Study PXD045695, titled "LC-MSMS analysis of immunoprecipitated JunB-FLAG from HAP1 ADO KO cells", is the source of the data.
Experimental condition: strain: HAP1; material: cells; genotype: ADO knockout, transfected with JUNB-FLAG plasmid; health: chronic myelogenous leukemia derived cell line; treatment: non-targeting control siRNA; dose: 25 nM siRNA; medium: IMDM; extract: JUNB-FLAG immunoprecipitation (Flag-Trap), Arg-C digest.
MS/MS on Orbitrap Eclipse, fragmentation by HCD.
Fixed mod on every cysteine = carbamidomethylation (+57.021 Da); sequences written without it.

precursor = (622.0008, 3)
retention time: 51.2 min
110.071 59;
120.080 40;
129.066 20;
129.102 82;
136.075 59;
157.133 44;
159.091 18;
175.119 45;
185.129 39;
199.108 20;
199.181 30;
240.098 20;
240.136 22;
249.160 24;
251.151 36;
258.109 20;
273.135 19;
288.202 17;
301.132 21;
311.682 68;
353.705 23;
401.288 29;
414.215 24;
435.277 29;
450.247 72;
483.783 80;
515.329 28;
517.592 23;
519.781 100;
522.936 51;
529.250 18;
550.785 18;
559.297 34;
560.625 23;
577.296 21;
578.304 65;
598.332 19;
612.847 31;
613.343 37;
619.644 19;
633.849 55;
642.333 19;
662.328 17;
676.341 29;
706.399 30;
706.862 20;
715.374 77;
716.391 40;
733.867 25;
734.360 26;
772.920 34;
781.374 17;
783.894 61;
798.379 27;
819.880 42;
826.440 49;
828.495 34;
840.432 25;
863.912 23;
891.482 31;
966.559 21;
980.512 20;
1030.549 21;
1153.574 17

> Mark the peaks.
110.07: imm H | 120.08: imm F | 136.08: imm Y | 157.13: a_2+ | 175.12: y_1+ | 185.13: b_2+ | 251.15: int LH | 273.14: int HY-CO | 301.13: int HY | 353.71: y_6++ | 414.22: int LHY | 435.28: b_4+ | 450.25: y_4+ | 519.78: y_9++ | 522.94: y_13+++ | 560.63: y_14+++ | 577.30: y_10++ | 578.30: y_5+ | 598.33: b_5+ | 706.40: y_6+ | 706.86: y_12-NH3++ | 715.37: y_12++ | 783.89: y_13++ | 826.44: b_7+ | 840.43: y_14++ | 891.48: y_8+ | 1030.55: b_9+ | 1153.57: y_10+

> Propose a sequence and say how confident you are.
1) ALLHYLDFGQKQAFGR (confidence 99%)